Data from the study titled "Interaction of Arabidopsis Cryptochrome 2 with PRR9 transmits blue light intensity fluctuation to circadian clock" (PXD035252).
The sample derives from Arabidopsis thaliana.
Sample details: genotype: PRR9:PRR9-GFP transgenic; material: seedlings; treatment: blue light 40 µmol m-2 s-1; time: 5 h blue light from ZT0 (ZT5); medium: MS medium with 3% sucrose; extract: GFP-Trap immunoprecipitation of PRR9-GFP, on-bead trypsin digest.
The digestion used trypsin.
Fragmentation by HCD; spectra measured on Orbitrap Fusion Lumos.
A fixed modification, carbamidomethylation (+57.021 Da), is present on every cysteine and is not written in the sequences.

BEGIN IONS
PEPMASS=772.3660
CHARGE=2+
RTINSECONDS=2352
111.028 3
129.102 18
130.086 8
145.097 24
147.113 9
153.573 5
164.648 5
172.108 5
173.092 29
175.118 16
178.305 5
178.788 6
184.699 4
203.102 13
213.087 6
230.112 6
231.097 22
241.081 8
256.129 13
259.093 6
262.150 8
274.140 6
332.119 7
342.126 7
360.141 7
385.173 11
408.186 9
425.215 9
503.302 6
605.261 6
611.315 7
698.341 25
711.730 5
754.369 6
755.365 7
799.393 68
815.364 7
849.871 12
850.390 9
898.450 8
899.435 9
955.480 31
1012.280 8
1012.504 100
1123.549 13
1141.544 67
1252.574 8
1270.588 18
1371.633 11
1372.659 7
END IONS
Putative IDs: {"TATEEGGVTSSVYSR": "99%"}
Formula: C63H102N18O27
Backbone bonds with an ion: 11 of 14
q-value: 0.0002
Measured neutral mass: 1542.717 Da
Residues the ladder does not order: T1-A2, G7-V8, S11-V12
Explained peaks:
mz,ion
145.097,a2
173.092,b2
175.118,y1
203.102,internal TE-CO
213.087,internal TE-H2O
231.097,internal TE
241.081,internal EE-H2O
256.129,b3-H2O
259.093,internal EE
262.150,y2
274.140,b3
342.126,internal TEE-H2O
360.141,internal TEE
385.173,b4-H2O
408.186,y3-NH3
425.215,y3
611.315,y5
698.341,y6
799.393,y7
955.480,y9
1012.504,y10
1141.544,y11
1252.574,y12-H2O
1270.588,y12
1371.633,y13